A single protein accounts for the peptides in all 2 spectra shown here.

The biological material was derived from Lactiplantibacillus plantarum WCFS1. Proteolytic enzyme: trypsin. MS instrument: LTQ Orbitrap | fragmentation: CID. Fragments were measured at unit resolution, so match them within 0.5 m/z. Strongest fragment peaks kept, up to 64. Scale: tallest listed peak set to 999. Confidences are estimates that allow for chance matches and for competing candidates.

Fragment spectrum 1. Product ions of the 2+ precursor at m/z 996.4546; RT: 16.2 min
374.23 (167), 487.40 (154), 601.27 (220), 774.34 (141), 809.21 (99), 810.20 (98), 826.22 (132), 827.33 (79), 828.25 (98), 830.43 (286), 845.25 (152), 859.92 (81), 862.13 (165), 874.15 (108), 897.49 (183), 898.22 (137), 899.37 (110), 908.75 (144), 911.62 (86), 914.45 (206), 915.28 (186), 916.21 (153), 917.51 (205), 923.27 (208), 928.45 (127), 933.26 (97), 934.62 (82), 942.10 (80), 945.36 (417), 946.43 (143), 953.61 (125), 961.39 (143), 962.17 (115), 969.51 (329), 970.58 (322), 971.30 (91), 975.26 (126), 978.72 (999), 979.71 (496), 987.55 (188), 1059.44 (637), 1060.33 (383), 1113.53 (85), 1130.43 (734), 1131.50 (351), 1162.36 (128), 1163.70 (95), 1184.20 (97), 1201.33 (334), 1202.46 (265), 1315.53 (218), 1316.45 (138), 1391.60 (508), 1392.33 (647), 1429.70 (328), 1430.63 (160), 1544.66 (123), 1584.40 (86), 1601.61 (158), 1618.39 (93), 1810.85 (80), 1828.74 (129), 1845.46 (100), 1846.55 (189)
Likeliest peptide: ASSTTDNNAANDNDNLNIK, probability 0.99
Peak assignments:
374.23 167 y3
487.40 154 y4
601.27 220 y5
774.34 141 b8-NH3
809.21 99 n/a
810.20 98 n/a
826.22 132 n/a
827.33 79 n/a
828.25 98 n/a
830.43 286 y7
845.25 152 b9-NH3
859.92 81 n/a
862.13 165 b9
874.15 108 y16++
897.49 183 n/a
898.22 137 n/a
899.37 110 n/a
908.75 144 n/a
911.62 86 n/a
914.45 206 n/a
915.28 186 n/a
916.21 153 n/a
917.51 205 y17++
923.27 208 n/a
928.45 127 y8-NH3
933.26 97 b10
934.62 82 n/a
942.10 80 n/a
945.36 417 y8
946.43 143 y8 isotope
953.61 125 n/a
961.39 143 n/a
962.17 115 n/a
969.51 329 n/a
970.58 322 n/a
971.30 91 n/a
975.26 126 n/a
978.72 999 n/a
979.71 496 n/a
987.55 188 p-H2O++
1059.44 637 y9
1060.33 383 y9 isotope
1113.53 85 y10-NH3
1130.43 734 y10
1131.50 351 y10 isotope
1162.36 128 b12
1163.70 95 n/a
1184.20 97 n/a
1201.33 334 y11
1202.46 265 y11 isotope
1315.53 218 y12
1316.45 138 y12 isotope
1391.60 508 b14
1392.33 647 n/a
1429.70 328 y13
1430.63 160 y13 isotope
1544.66 123 y14
1584.40 86 n/a
1601.61 158 b16-NH3
1618.39 93 b16
1810.85 80 n/a
1828.74 129 b18-NH3
1845.46 100 n/a
1846.55 189 n/a

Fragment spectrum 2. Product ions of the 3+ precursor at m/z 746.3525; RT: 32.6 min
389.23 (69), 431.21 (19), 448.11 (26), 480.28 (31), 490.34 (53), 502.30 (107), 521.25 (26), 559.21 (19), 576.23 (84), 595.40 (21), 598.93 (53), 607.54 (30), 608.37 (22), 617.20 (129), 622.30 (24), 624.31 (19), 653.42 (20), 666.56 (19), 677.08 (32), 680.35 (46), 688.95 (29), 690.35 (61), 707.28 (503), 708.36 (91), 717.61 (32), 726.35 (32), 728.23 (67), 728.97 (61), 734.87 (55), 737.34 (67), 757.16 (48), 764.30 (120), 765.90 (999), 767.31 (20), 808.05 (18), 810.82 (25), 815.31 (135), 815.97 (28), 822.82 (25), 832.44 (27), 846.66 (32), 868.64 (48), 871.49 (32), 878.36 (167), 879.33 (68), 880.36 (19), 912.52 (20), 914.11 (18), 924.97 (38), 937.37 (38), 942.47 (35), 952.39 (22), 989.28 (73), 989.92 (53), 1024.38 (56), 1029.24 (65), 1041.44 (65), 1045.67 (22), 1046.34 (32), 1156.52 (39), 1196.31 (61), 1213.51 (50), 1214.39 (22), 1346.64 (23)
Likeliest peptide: MKYGQVPGYGDYNFDIGGQK, probability 0.99
Peak assignments:
389.23 69 y4
431.21 19 n/a
448.11 26 n/a
480.28 31 b4
490.34 53 n/a
502.30 107 y5
521.25 26 n/a
559.21 19 n/a
576.23 84 n/a
595.40 21 n/a
598.93 53 n/a
607.54 30 n/a
608.37 22 n/a
617.20 129 y6
622.30 24 n/a
624.31 19 n/a
653.42 20 n/a
666.56 19 n/a
677.08 32 n/a
680.35 46 n/a
688.95 29 y12++
690.35 61 b6-NH3
707.28 503 b6
708.36 91 b6 isotope
717.61 32 n/a
726.35 32 n/a
728.23 67 n/a
728.97 61 n/a
734.87 55 n/a
737.34 67 b13++
757.16 48 n/a
764.30 120 y7
765.90 999 y14++
767.31 20 n/a
808.05 18 n/a
810.82 25 b14++
815.31 135 y15++
815.97 28 n/a
822.82 25 n/a
832.44 27 n/a
846.66 32 n/a
868.64 48 n/a
871.49 32 n/a
878.36 167 y8
879.33 68 n/a
880.36 19 n/a
912.52 20 n/a
914.11 18 n/a
924.97 38 b16++
937.37 38 n/a
942.47 35 n/a
952.39 22 n/a
989.28 73 n/a
989.92 53 n/a
1024.38 56 n/a
1029.24 65 n/a
1041.44 65 y9
1045.67 22 n/a
1046.34 32 n/a
1156.52 39 y10
1196.31 61 n/a
1213.51 50 y11
1214.39 22 y11 isotope
1346.64 23 n/a

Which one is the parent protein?
Extracellular protein, cell-wall anchored (lp_2145, F9UQ85).

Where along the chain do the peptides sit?
ASSTTDNNAANDNDNLNIK (236-254), MKYGQVPGYGDYNFDIGGQK (290-309).

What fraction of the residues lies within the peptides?
The peptides include 39 of the 433 residues of the protein (9%).